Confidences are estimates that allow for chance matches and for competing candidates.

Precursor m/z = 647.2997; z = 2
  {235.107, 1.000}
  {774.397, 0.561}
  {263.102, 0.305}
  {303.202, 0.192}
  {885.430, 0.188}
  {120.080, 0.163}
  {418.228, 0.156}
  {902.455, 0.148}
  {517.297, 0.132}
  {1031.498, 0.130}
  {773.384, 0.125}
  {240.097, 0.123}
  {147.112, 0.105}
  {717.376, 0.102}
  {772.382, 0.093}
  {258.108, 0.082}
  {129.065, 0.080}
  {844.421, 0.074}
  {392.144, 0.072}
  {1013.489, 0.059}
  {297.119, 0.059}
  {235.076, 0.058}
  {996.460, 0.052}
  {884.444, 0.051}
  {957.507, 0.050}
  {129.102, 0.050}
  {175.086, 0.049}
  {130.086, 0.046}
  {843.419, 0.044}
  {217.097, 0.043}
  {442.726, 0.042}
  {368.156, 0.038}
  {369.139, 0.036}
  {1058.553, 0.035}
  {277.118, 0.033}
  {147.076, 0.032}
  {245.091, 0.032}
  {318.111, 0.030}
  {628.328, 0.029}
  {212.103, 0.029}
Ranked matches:
* DFEQGAEVDGVK - very high, 99%
Modifications: none
Explained intensity: 82%
Backbone bonds with an ion: 8 of 11
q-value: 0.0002
Annotated peaks:
y1: 147.112
y3: 303.202
y4: 418.228
y5: 517.297
y7: 717.376
y8: 774.397
y9: 902.455
y10: 1031.498
b2: 263.102
b3: 392.144
y1-H2O: 129.102
y1-NH3: 130.086
y6-H2O: 628.328
y9-H2O: 884.444
y9-NH3: 885.430
y9-H2O++: 442.726
y10-H2O: 1013.489
b2-H2O: 245.091
a2: 235.107
GA internal: 129.065
EQ-H2O internal: 240.097
EQ internal: 258.108
FE internal: 277.118
imm F: 120.080

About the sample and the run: Sample: Marchantia polymorpha. Protease used: trypsin. Spectra from Orbitrap Exploris 480, fragmentation method HCD.